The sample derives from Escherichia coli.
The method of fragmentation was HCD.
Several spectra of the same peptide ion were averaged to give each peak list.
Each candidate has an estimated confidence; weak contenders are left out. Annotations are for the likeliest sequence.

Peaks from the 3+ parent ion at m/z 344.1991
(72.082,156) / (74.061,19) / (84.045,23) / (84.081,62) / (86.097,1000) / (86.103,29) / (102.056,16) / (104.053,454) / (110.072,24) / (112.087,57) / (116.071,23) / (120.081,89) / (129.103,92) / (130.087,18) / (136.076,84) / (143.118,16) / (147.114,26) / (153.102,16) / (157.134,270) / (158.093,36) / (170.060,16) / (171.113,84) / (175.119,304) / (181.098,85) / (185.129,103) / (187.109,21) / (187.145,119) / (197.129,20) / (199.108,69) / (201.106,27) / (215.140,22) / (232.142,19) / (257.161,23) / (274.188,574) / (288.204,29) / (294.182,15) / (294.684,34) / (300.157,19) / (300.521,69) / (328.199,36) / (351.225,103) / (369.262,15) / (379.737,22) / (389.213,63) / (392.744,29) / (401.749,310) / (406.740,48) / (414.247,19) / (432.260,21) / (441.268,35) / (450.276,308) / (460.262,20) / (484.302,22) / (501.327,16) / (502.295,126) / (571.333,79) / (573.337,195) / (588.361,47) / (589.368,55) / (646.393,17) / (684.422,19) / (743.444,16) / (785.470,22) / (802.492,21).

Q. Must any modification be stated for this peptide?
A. No modification to report.

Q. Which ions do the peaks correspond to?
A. 74.061 T immonium, 86.097 L/I immonium, 104.053 M immonium, 112.087 R-NH3 immonium, 143.118 internal-GL-CO, 158.093 y1-NH3, 171.113 internal-GL, 175.119 y1, 181.098 internal-PT-H2O, 187.145 internal-TI-CO, 197.129 internal-TI-H2O, 199.108 internal-PT, 201.106 a2, 215.140 internal-TI, 294.684 y5++, 300.521 y8+++, 351.225 y6++, 392.744 y7-H2O++, 401.749 y7++, 414.247 internal-SGLR, 441.268 y8-H2O++, 450.276 y8++, 484.302 y4-NH3, 501.327 y4, 571.333 y5-NH3, 588.361 y5, 684.422 y6-NH3, 785.470 y7-NH3, 802.492 y7

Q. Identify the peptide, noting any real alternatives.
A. MPTISGLRR
Chance of being right: 0.99
Close rivals: n/a